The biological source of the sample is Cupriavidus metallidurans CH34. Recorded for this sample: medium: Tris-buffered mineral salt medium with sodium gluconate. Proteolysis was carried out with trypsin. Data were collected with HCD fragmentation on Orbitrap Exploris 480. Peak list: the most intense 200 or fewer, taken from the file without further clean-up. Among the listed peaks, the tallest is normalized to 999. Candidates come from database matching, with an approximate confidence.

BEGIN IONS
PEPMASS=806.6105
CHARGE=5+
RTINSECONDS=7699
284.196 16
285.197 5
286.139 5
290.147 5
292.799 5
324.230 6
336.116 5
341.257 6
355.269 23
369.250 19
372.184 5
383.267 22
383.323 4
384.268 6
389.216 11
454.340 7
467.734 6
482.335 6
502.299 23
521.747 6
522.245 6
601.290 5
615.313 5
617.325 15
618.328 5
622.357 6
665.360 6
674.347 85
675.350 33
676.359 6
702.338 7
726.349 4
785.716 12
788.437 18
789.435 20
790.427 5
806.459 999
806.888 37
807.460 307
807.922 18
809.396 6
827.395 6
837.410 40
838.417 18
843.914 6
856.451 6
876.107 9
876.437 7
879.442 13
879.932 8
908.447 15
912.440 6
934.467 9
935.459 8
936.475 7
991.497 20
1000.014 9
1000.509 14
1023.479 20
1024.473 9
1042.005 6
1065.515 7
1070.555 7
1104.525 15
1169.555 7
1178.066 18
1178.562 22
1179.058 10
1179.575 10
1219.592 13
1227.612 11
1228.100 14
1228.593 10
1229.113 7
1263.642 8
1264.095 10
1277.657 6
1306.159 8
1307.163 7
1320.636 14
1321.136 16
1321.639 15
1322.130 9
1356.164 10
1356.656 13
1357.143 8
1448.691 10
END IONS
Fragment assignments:
290.147 y2
389.216 y3
502.299 y4
617.325 y5
674.347 y6
837.410 y7
908.447 y8
1023.479 y9
1264.095 y24++
284.196 b3
383.267 b4
482.335 b5
372.184 y3-NH3
355.269 a4
454.340 a5
286.139 DVA internal
336.116 YGD internal
369.250 IGVV internal
285.197 b3 isotope
384.268 b4 isotope
618.328 y5 isotope
675.350 y6 isotope
676.359 y6 2nd isotope
838.417 y7 isotope
1024.473 y9 isotope
Candidates:
#1 LIGVVPESEAVLHASNQGTPAIHLEGTDVADAYGDIVDR (0.90)
Chemical formula: C175H278N48O61; Calculated mass: 4028.0127 Da; Mass error: +0.8 ppm; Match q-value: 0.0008; Protein: Septum site-determining protein MinD (minD, Q1LSF6); Observed mass: 4028.016 Da; Order not shown by the fragments: L1-G3, P6-S15, N16-A30, D38-R39